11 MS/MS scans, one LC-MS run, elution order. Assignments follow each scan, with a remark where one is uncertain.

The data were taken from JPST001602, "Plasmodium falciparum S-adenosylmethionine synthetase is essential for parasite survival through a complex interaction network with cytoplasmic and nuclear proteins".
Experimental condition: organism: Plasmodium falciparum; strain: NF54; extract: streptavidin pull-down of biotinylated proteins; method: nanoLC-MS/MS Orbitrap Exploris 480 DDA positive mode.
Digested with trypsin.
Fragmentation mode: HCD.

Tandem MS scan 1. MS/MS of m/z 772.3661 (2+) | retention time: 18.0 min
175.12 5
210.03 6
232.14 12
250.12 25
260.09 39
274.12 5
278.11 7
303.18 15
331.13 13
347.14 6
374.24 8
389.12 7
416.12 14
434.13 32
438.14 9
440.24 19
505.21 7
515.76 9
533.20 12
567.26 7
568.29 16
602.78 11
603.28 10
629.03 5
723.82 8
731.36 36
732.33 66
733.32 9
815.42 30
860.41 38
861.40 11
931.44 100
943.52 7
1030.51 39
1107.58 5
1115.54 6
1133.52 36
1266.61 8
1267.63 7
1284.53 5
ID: NYC[Carbamidomethyl]YKPNTENIK 0.90
Backbone bonds with an ion: 6 of 11
Explained peaks: 374.24 [y3], 815.42 [y7], 943.52 [y8], 1266.61 [y10], 278.11 [b2], 438.14 [b3], 1284.53 [b10], 250.12 [a2]

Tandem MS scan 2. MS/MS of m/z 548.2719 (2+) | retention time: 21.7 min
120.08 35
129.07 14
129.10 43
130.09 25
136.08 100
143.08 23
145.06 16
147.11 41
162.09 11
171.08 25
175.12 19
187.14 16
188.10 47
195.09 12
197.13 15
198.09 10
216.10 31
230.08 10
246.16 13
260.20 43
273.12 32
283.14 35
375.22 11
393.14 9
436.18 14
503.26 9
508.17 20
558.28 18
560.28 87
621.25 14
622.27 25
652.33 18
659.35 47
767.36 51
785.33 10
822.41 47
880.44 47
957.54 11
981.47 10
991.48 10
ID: NTLDNYDIK 0.99
Backbone bonds with an ion: 6 of 8
Explained peaks: 147.11 [y1], 260.20 [y2], 375.22 [y3], 652.33 [y5], 767.36 [y6], 880.44 [y7], 216.10 [b2], 129.10 [y1-H2O], 130.09 [y1-NH3], 198.09 [b2-H2O], 188.10 [a2], 393.14 [DNY internal], 508.17 [DNYD internal], 136.08 [Y immonium]

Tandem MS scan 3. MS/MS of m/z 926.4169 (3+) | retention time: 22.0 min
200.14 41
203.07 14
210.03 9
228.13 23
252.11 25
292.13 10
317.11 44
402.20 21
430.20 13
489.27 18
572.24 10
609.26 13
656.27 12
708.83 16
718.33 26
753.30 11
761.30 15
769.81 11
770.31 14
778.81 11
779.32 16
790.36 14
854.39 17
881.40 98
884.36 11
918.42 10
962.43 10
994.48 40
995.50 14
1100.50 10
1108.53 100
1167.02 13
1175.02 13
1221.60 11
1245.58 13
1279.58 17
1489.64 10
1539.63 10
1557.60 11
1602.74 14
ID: SDNINEESHNTSNNINIYNDENVK 0.90
Backbone bonds with an ion: 9 of 23
Explained peaks: 489.27 [y4], 718.33 [y6], 881.40 [y7], 994.48 [y8], 1108.53 [y9], 1221.60 [y10], 203.07 [b2], 317.11 [b3], 430.20 [b4], 778.81 [b14++], 1279.58 [y22-NH3++], 656.27 [b12-NH3++], 769.81 [b14-H2O++], 770.31 [b14-NH3++], 402.20 [a4], 200.14 [NI-CO internal], 228.13 [NI internal], 252.11 [HN internal]

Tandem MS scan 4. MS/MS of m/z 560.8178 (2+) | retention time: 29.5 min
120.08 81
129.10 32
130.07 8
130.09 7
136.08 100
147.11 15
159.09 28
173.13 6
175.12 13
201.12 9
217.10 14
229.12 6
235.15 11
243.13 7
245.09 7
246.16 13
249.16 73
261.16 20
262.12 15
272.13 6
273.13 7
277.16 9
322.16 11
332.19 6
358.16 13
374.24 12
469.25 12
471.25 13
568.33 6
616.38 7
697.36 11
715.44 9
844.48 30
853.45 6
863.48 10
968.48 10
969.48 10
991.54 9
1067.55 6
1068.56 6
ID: YIEVELINK 0.99
Backbone bonds with an ion: 6 of 8
Explained peaks: 147.11 [y1], 261.16 [y2], 374.24 [y3], 616.38 [y5], 715.44 [y6], 844.48 [y7], 277.16 [b2], 129.10 [y1-H2O], 130.09 [y1-NH3], 249.16 [a2], 201.12 [EV-CO internal], 229.12 [EV internal], 243.13 [IE internal], 358.16 [EVE internal], 471.25 [IEVE internal], 136.08 [Y immonium]

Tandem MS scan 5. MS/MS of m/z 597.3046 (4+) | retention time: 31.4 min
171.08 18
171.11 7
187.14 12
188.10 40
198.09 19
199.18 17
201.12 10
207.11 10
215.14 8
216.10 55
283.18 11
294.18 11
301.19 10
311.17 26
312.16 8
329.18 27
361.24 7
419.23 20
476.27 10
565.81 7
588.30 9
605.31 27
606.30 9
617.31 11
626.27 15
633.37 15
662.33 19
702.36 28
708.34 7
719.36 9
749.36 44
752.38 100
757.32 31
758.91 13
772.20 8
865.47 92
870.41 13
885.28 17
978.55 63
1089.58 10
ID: LHAC[Carbamidomethyl]SGMIIGIDENNKPELFK 0.90
Backbone bonds with an ion: 7 of 20
Explained peaks: 294.18 [y2], 633.37 [y5], 617.31 [y10++], 702.36 [y12++], 758.91 [y13++], 626.27 [b6], 757.32 [b7], 870.41 [b8]

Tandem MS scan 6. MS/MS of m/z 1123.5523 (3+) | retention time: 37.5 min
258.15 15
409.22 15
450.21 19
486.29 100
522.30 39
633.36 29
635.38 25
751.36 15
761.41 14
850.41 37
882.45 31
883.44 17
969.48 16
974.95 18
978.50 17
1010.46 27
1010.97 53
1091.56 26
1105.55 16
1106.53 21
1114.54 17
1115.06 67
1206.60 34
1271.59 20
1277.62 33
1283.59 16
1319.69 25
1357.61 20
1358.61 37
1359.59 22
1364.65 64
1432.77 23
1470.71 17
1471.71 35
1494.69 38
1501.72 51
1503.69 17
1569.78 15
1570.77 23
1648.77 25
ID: HSIAIINDNIDLINDNVGTSC[Carbamidomethyl]DNVQFPIEK 0.90
Backbone bonds with an ion: 12 of 29
Explained peaks: 486.29 [y4], 633.36 [y5], 761.41 [y6], 1494.69 [y13], 409.22 [b4], 522.30 [b5], 635.38 [b6], 978.50 [b9], 1091.56 [b10], 1206.60 [b11], 1319.69 [b12], 1432.77 [b13], 258.15 [y2-H2O], 1358.61 [y24-H2O++], 1471.71 [y26-H2O++]

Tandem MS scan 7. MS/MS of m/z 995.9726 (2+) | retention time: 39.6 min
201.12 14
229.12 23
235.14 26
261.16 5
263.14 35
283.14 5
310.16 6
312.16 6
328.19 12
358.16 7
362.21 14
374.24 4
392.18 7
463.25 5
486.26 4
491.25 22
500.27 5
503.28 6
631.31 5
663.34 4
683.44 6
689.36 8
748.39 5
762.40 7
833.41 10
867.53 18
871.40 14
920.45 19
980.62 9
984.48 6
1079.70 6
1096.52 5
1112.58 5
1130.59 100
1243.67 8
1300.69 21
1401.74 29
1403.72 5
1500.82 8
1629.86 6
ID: DIEFYNIEDLYINDSK 0.55; alternatively something else 0.45
Explained peaks: 1096.52 [y9], 229.12 [b2], 358.16 [b3], 201.12 [a2]

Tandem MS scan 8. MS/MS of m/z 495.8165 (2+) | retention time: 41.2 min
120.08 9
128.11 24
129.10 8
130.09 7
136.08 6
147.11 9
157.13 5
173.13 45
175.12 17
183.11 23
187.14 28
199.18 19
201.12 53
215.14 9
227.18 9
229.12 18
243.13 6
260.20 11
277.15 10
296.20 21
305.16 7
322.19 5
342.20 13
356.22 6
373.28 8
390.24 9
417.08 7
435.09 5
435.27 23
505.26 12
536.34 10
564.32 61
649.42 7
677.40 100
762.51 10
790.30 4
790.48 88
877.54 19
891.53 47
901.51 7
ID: IDLLYILK 0.50; alternatively LDLLYIIK 0.50
Explained peaks (best match): 147.11 [y1], 260.20 [y2], 373.28 [y3], 536.34 [y4], 649.42 [y5], 762.51 [y6], 877.54 [y7], 229.12 [b2], 342.20 [b3], 129.10 [y1-H2O], 130.09 [y1-NH3], 201.12 [a2], 390.24 [LLY internal], 505.26 [DLLY internal], 136.08 [Y immonium]
Probably mixed in: VTILELFR, charge 2, m/z 495.81; its peaks: 175.12 [y1], 322.19 [y2], 435.27 [y3], 564.32 [y4], 677.40 [y5], 790.48 [y6], 891.53 [y7]

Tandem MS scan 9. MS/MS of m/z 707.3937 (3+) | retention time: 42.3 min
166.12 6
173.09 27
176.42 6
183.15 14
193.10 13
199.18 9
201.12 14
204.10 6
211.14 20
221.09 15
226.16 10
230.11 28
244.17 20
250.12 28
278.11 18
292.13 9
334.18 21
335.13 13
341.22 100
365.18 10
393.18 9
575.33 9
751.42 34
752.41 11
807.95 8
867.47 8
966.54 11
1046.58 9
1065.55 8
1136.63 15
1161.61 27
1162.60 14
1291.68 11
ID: TAGYLLPIINHMLINDPPK 0.90
Backbone bonds with an ion: 8 of 18
Explained peaks: 244.17 [y2], 341.22 [y3], 1291.68 [y11], 751.42 [y13++], 807.95 [y14++], 173.09 [b2], 230.11 [b3], 393.18 [b4], 226.16 [y2-H2O], 365.18 [a4], 183.15 [LP-CO internal], 193.10 [GY-CO internal], 211.14 [LP internal], 221.09 [GY internal], 292.13 [AGY internal], 334.18 [GYL internal], 575.33 [PIINH internal]

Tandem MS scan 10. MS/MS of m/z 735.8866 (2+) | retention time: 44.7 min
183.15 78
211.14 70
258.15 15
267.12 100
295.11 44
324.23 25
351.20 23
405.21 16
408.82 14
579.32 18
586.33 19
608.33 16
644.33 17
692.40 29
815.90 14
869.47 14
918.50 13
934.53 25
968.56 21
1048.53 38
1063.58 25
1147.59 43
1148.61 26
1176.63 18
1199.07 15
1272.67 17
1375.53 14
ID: MYIEEIILDGFK 0.99
Backbone bonds with an ion: 6 of 11
Explained peaks: 351.20 [y3], 579.32 [y5], 692.40 [y6], 934.53 [y8], 1063.58 [y9], 1176.63 [y10], 295.11 [b2], 267.12 [a2]

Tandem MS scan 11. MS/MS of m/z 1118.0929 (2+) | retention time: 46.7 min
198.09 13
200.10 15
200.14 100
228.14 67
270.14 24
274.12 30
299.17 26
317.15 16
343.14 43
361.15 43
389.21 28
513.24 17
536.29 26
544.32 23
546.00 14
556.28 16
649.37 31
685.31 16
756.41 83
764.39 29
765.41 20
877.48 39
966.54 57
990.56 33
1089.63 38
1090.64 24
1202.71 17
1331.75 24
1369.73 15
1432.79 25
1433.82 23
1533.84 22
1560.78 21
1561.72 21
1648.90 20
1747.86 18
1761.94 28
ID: LC[Carbamidomethyl]SINNTTEIVILDLFNQK 0.99
Backbone bonds with an ion: 14 of 18
Explained peaks: 389.21 [y3], 536.29 [y4], 649.37 [y5], 764.39 [y6], 877.48 [y7], 990.56 [y8], 1089.63 [y9], 1202.71 [y10], 1331.75 [y11], 1432.79 [y12], 1533.84 [y13], 1761.94 [y15], 274.12 [b2], 361.15 [b3], 343.14 [b3-H2O], 685.31 [b6-NH3]
Probably mixed in: NLAQELSNSFLEMQNTYDSSLPIPDHFIK, charge 3, m/z 1117.88; its peaks: 228.14 [b2], 299.17 [b3], 544.32 [y4], 556.28 [b5], 756.41 [y6], 966.54 [y8]